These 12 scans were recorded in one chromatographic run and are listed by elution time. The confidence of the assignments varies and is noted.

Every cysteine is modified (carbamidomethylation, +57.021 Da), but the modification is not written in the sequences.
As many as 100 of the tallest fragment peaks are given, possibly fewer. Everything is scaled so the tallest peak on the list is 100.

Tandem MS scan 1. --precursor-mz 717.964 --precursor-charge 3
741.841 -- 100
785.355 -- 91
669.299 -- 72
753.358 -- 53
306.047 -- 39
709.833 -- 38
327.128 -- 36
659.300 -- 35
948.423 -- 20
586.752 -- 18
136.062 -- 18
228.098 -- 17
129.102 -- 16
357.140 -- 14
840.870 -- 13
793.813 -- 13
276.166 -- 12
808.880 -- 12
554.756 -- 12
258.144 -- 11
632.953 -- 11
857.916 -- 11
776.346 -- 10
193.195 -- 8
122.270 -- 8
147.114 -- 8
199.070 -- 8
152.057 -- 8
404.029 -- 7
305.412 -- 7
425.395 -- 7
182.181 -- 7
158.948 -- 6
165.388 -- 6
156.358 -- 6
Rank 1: SAS[Phospho]EQSPNVSHSAHM[Oxidation]TETR
Estimated confidence: 0.45
Other contenders: S[Phospho]ASEQSPNVSHSAHM[Oxidation]TETR, 0.40; SASEQS[Phospho]PNVSHSAHM[Oxidation]TETR, 0.05
Same sequence; the site is what is uncertain.
Protein match: Transcription factor HIVEP3 (HIVEP3, Q5T1R4)
Position in protein: 991-1009
Assignments (best match): 741.841 -> y13++, 785.355 -> y14++, 753.358 -> y14-CH4SO++, 948.423 -> y8, 586.752 -> y10++, 228.098 -> b3-H3PO4, 357.140 -> b4-H3PO4, 840.870 -> y15-NH3++, 276.166 -> y2, 554.756 -> y10-CH4SO++, 776.346 -> y14-H2O++

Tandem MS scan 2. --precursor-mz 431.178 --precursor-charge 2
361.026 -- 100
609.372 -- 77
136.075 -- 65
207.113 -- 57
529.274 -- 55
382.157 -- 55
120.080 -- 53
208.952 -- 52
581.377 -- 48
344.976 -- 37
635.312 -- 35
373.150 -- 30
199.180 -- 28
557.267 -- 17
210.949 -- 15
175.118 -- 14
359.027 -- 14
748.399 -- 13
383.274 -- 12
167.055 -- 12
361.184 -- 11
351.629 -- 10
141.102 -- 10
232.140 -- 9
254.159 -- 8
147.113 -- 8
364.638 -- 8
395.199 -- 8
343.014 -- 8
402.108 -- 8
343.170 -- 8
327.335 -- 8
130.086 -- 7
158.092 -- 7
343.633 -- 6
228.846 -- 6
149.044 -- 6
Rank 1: SFS[Phospho]VEGR
Estimated confidence: 0.85
Other contenders: S[Phospho]FSVEGR, 0.10
Same sequence; the site is what is uncertain.
Mods: phosphorylation on S3
Elemental formula: C33H53N10O15P
Theoretical neutral mass: 860.3429 Da
Protein match: FYVE, RhoGEF and PH domain-containing protein 5 (FGD5, Q6ZNL6)
Position in protein: 550-556
Assignments (best match): 207.113 -> a2, 529.274 -> y5-H3PO4, 120.080 -> Imm-F, 175.118 -> y1, 361.184 -> y3, 232.140 -> y2, 402.108 -> b3, 343.170 -> y3-H2O, 158.092 -> y1-NH3

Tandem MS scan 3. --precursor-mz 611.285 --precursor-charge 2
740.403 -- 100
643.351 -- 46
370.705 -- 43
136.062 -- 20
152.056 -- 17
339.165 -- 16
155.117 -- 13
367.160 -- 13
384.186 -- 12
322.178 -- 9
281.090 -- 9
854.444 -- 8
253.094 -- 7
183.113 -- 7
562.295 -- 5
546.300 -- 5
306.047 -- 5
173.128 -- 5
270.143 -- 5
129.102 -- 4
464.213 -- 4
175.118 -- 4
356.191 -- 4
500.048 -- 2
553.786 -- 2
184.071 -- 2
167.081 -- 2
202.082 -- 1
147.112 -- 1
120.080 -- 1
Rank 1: S[Phospho]ISNPPGSNLR
Estimated confidence: 0.95
Other contenders: none close
Mods: phosphorylation on S1
Elemental formula: C47H81N16O20P
Theoretical neutral mass: 1220.5551 Da
Protein match: Serine/threonine-protein kinase WNK1 (WNK1, Q9H4A3)
Position in protein: 2370-2380
Assignments: 740.403 -> y7, 643.351 -> y6, 370.705 -> y7++, 339.165 -> int. PPGS, 384.186 -> b4-H3PO4, 322.178 -> y6++, 281.090 -> b2, 854.444 -> y8, 253.094 -> a2, 183.113 -> b2-H3PO4, 562.295 -> parent-H3PO4++, 546.300 -> y5, 270.143 -> b3-H3PO4, 175.118 -> y1, 184.071 -> int. SN-H2O, 202.082 -> int. SN

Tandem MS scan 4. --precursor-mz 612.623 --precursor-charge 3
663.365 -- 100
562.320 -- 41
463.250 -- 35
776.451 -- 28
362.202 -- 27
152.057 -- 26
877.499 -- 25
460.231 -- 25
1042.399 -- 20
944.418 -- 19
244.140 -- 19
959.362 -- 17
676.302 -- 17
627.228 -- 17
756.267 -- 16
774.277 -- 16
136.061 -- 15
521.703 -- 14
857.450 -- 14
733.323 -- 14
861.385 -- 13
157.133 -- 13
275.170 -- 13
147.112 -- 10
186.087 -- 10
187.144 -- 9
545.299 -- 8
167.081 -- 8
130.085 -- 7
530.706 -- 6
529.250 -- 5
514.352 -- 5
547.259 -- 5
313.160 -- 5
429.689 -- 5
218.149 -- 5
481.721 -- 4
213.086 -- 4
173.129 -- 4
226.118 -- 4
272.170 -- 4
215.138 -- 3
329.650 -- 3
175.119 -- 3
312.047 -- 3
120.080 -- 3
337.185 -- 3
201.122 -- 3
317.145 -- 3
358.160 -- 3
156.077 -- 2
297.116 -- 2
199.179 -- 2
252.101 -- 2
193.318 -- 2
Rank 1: RSS[Phospho]FSEGQTLTVTSGAK
Estimated confidence: 0.70
Other contenders: RS[Phospho]SFSEGQTLTVTSGAK, 0.30
Same sequence; the site is what is uncertain.
Protein match: Run domain Beclin-1-interacting and cysteine-rich domain-containing protein (RUBCN, Q92622)
Position in protein: 386-402
Assignments (best match): 663.365 -> y7, 562.320 -> y6, 463.250 -> y5, 776.451 -> y8, 362.202 -> y4, 877.499 -> y9, 460.231 -> b4-H3PO4, 1042.399 -> b9-H2O, 244.140 -> b2, 959.362 -> b8, 676.302 -> b6-H3PO4, 627.228 -> b5-H2O, 756.267 -> b6-H2O, 774.277 -> b6, 521.703 -> b9-H2O++, 733.323 -> b7-H3PO4, 861.385 -> b8-H3PO4, 275.170 -> y3, 147.112 -> y1, 186.087 -> int. GQ, 187.144 -> int. TL-CO, 130.085 -> y1-NH3, 530.706 -> b9++, 547.259 -> b5-H3PO4, 313.160 -> b3-H3PO4, 218.149 -> y2, 481.721 -> b9-H3PO4++, 215.138 -> int. TL, 120.080 -> Imm-F, 201.122 -> y2-NH3, 317.145 -> int. TSGA

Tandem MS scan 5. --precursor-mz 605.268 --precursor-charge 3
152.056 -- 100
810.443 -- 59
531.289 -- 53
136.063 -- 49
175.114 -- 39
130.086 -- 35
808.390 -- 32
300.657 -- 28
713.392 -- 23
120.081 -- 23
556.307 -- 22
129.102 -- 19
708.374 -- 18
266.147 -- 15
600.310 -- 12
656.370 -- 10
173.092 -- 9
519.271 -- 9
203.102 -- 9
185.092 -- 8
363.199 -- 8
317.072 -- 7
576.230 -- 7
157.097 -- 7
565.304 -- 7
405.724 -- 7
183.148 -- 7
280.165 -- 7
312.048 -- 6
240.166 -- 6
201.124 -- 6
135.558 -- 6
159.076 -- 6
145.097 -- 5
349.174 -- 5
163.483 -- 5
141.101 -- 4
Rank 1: TTSQAHS[Phospho]LPLS[Phospho]PASTR
Estimated confidence: 0.40
Other contenders: TTS[Phospho]QAHSLPLS[Phospho]PASTR, 0.30; TT[Phospho]SQAHSLPLS[Phospho]PASTR, 0.10; T[Phospho]TSQAHSLPLS[Phospho]PASTR, 0.10
Same sequence; the site is what is uncertain.
Protein match: Nuclear factor NF-kappa-B p105 subunit (NFKB1, P19838)
Position in protein: 897-912
Assignments (best match): 810.443 -> y8-H3PO4, 531.289 -> y5, 808.390 -> b8-H3PO4, 300.657 -> y6-H3PO4++, 713.392 -> y7-H3PO4, 266.147 -> y5++, 600.310 -> y6-H3PO4, 203.102 -> b2, 185.092 -> b2-H2O, 363.199 -> y3, 405.724 -> y8-H3PO4++

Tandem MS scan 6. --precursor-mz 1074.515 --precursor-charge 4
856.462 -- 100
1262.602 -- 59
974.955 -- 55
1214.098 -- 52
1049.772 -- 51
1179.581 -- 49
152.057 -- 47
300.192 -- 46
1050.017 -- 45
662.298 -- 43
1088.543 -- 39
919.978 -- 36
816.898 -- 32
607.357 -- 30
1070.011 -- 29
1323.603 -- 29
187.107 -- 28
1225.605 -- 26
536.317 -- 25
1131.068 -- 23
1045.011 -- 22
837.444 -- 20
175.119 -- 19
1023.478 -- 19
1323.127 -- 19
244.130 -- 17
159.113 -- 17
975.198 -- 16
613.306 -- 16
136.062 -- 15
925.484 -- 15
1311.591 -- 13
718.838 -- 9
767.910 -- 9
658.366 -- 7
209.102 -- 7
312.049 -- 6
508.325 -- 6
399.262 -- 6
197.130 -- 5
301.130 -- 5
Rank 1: SVLVHAGSQGQSSALLHPS[Phospho]PTNQQASPVIHYS[Phospho]PTNQQLR
Estimated confidence: 0.35
Other contenders: SVLVHAGS[Phospho]QGQSSALLHPSPTNQQASPVIHYS[Phospho]PTNQQLR, 0.20; SVLVHAGSQGQSS[Phospho]ALLHPSPTNQQASPVIHYS[Phospho]PTNQQLR, 0.15; SVLVHAGSQGQS[Phospho]SALLHPSPTNQQASPVIHYS[Phospho]PTNQQLR, 0.15
Same sequence; the site is what is uncertain.
Protein match: Nuclear factor of activated T-cells, cytoplasmic 2 (NFATC2, Q13469)
Position in protein: 783-821
Assignments (best match): 856.462 -> y7, 300.192 -> b3, 1050.017 -> parent-H3PO4++++, 662.298 -> y10++, 1088.543 -> y9-H3PO4, 919.978 -> b19-H3PO4++, 816.898 -> y13++, 607.357 -> b6, 1070.011 -> parent-H2O++++, 1323.603 -> y10, 187.107 -> b2, 1225.605 -> y10-H3PO4, 536.317 -> b5, 1131.068 -> y20-H3PO4++, 175.119 -> y1, 1023.478 -> y8, 1323.127 -> b26-H2O++, 159.113 -> a2, 613.306 -> y10-H3PO4++, 925.484 -> y8-H3PO4, 718.838 -> y11++, 767.910 -> y13-H3PO4++, 658.366 -> y5, 209.102 -> int. HA, 508.325 -> a5, 399.262 -> b4, 197.130 -> int. PV, 301.130 -> int. HY

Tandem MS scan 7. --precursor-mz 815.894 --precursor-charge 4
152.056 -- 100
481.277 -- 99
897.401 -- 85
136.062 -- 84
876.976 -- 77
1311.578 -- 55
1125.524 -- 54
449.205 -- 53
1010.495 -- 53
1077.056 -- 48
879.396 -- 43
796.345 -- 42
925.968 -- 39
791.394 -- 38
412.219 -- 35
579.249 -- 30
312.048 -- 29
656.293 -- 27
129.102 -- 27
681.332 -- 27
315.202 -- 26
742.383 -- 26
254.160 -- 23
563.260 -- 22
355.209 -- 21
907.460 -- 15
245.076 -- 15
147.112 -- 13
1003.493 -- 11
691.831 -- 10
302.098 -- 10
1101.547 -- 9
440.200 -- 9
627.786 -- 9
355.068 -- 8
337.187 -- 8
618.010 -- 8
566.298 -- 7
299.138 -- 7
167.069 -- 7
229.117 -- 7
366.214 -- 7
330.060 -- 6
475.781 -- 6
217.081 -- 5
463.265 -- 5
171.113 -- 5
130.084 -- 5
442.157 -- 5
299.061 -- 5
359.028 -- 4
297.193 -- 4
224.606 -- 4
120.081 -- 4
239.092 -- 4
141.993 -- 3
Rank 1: RPTPNDDTLDEGVGLVHSNIATEHIPS[Phospho]PAK
Estimated confidence: 0.99
Other contenders: none close
Mods: phosphorylation on S27
Elemental formula: C136H219N40O51P
Theoretical neutral mass: 3259.5510 Da
Protein match: Hydroxymethylglutaryl-CoA synthase, cytoplasmic (HMGCS1, Q01581)
Position in protein: 469-498
Assignments: 481.277 -> y5-H3PO4, 897.401 -> b8, 876.976 -> y17-H3PO4++, 1311.578 -> b12, 1125.524 -> b10, 449.205 -> b8++, 1010.495 -> b9, 1077.056 -> y21-H3PO4++, 879.396 -> b8-H2O, 796.345 -> b7, 925.968 -> y17++, 791.394 -> parent-H3PO4++++, 579.249 -> y5, 656.293 -> b12++, 129.102 -> y1-H2O, 681.332 -> b6, 315.202 -> y3, 742.383 -> y14-H3PO4++, 254.160 -> b2, 563.260 -> b10++, 355.209 -> b3, 245.076 -> int. DE, 147.112 -> y1, 302.098 -> int. DEG, 1101.547 -> b21++, 440.200 -> b8-H2O++, 627.786 -> b11++, 566.298 -> b5, 229.117 -> int. LD, 366.214 -> y7-H3PO4++, 217.081 -> int. DT, 171.113 -> int. GL, 130.084 -> y1-NH3, 442.157 -> int. PNDD, 297.193 -> y3-H2O

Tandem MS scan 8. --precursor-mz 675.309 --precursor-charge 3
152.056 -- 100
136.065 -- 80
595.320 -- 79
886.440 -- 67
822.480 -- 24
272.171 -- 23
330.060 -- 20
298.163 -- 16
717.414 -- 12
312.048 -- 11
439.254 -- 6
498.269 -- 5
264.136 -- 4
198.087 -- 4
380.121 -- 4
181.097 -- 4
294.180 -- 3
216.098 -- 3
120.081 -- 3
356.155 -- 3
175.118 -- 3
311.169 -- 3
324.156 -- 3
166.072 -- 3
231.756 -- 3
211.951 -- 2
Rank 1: AS[Phospho]QSAGDINTIYQPPEPR
Estimated confidence: 0.40
Other contenders: ASQS[Phospho]AGDINTIYQPPEPR, 0.40; ASQSAGDINT[Phospho]IYQPPEPR, 0.15
Same sequence; the site is what is uncertain.
Protein match: Mitogen-activated protein kinase kinase kinase 3 (MAP3K3, Q99759)
Position in protein: 144-161
Assignments (best match): 595.320 -> y5, 886.440 -> y7, 272.171 -> y2, 298.163 -> y5++, 498.269 -> y4, 198.087 -> int. QS-H2O, 216.098 -> int. QS, 356.155 -> b4-H3PO4, 175.118 -> y1, 324.156 -> int. PPE

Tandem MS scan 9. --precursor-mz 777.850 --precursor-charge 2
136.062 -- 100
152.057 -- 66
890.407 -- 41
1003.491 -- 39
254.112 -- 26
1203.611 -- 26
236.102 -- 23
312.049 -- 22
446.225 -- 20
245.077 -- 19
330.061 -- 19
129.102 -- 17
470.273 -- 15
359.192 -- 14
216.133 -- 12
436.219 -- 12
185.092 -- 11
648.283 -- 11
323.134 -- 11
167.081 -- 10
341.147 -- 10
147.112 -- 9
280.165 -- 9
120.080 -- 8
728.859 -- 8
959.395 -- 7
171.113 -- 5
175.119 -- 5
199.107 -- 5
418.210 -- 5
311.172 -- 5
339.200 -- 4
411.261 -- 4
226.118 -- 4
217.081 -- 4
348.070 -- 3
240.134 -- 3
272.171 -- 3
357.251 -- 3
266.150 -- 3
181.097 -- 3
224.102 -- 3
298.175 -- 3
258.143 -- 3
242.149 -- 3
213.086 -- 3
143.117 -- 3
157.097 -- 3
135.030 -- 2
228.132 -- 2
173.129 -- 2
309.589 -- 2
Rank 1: SS[Phospho]PSLLIESDSPDK
Estimated confidence: 0.50
Other contenders: S[Phospho]SPSLLIESDSPDK, 0.50
Same sequence; the site is what is uncertain.
Protein match: FYVE, RhoGEF and PH domain-containing protein 5 (FGD5, Q6ZNL6)
Position in protein: 632-645
Assignments (best match): 890.407 -> y8, 1003.491 -> y9, 254.112 -> b3-H3PO4, 1203.611 -> y11, 446.225 -> y4, 129.102 -> y1-H2O, 359.192 -> y3, 648.283 -> y6, 341.147 -> b4-H3PO4, 147.112 -> y1, 280.165 -> int. PSL-H2O, 728.859 -> parent-H3PO4++, 411.261 -> int. PSLL, 298.175 -> int. PSL

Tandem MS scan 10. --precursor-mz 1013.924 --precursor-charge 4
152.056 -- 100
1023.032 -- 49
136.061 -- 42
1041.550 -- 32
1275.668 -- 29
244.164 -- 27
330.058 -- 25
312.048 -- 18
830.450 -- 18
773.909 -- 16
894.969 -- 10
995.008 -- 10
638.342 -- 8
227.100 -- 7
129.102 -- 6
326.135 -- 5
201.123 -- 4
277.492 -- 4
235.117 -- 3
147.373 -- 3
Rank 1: EVDS[Phospho]S[Phospho]EDDTEEGPENSQGAQELSLAPHPEVSQSVAPK
Estimated confidence: 0.15
Other contenders: EVDSS[Phospho]EDDT[Phospho]EEGPENSQGAQELSLAPHPEVSQSVAPK, 0.10; EVDSS[Phospho]EDDTEEGPENS[Phospho]QGAQELSLAPHPEVSQSVAPK, 0.10; EVDS[Phospho]SEDDT[Phospho]EEGPENSQGAQELSLAPHPEVSQSVAPK, 0.10
Same sequence; the site is what is uncertain.
Assignments (best match): 1023.032 -> y20++, 1041.550 -> y10, 1275.668 -> y12, 244.164 -> y2, 830.450 -> y16++, 773.909 -> y15++, 894.969 -> y17++, 638.342 -> y12++, 227.100 -> int. PE, 129.102 -> y1-H2O, 326.135 -> b3-H2O, 201.123 -> a2, 235.117 -> int. PH

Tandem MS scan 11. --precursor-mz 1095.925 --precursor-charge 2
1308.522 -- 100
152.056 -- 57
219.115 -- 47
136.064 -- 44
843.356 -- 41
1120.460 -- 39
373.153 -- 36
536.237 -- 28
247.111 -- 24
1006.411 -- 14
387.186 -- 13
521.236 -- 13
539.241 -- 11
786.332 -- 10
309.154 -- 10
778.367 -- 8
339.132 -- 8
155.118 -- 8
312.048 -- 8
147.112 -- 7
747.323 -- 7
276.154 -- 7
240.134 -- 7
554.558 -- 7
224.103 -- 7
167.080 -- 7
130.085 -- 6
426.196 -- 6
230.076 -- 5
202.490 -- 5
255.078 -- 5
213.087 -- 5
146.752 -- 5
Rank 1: M[Oxidation]VGS[Phospho]PDTVGMNYGSYMEEK
Estimated confidence: 0.95
Other contenders: M[Oxidation]VGSPDT[Phospho]VGMNYGSYMEEK, 0.05
Same sequence; the site is what is uncertain.
Mods: oxidation on M1 and phosphorylation on S4
Elemental formula: C88H136N21O36PS3
Theoretical neutral mass: 2189.8357 Da
Protein match: Transcriptional regulator ERG (ERG, P11308)
Position in protein: 93-111
Assignments (best match): 1308.522 -> y11, 219.115 -> a2, 843.356 -> y7, 1120.460 -> y9, 373.153 -> b4-H3PO4, 536.237 -> y4, 247.111 -> b2, 1006.411 -> y8, 387.186 -> y3-H2O, 786.332 -> y6, 147.112 -> y1, 276.154 -> y2, 240.134 -> b3-CH4SO, 130.085 -> y1-NH3, 213.087 -> int. PD

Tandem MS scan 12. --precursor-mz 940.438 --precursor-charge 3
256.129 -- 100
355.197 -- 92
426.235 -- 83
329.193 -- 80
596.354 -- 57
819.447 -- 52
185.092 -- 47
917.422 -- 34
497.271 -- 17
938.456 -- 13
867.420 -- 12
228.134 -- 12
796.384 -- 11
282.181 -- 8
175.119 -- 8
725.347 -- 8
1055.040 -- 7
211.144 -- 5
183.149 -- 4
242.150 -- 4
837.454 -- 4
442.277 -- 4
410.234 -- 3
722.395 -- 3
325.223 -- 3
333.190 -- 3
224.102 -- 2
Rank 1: [Acetyl]-AAAVAAPLAAGGEEAAATTS[Phospho]VPGS[Phospho]PGLPGR
Estimated confidence: 0.50
Other contenders: [Acetyl]-AAAVAAPLAAGGEEAAATT[Phospho]SVPGS[Phospho]PGLPGR, 0.20; [Acetyl]-AAAVAAPLAAGGEEAAAT[Phospho]TSVPGS[Phospho]PGLPGR, 0.20
Same sequence; the site is what is uncertain.
Protein match: Leucine-rich repeat and calponin homology domain-containing protein 4 (LRCH4, O75427)
Position in protein: 2-31
Assignments (best match): 256.129 -> b3, 355.197 -> b4, 426.235 -> b5, 329.193 -> y3, 596.354 -> y6, 819.447 -> y9-H3PO4, 185.092 -> b2, 917.422 -> y9, 497.271 -> b6, 228.134 -> a3, 282.181 -> int. APL, 175.119 -> y1, 211.144 -> int. PL, 183.149 -> int. PL-CO, 242.150 -> int. AAV, 442.277 -> y4, 722.395 -> y8-H3PO4, 333.190 -> y7-H3PO4++

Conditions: Taxonomy: Homo sapiens. Sample conditions: material: cancer cell line. Proteolytic enzyme: trypsin. The instrument used was Q Exactive Plus.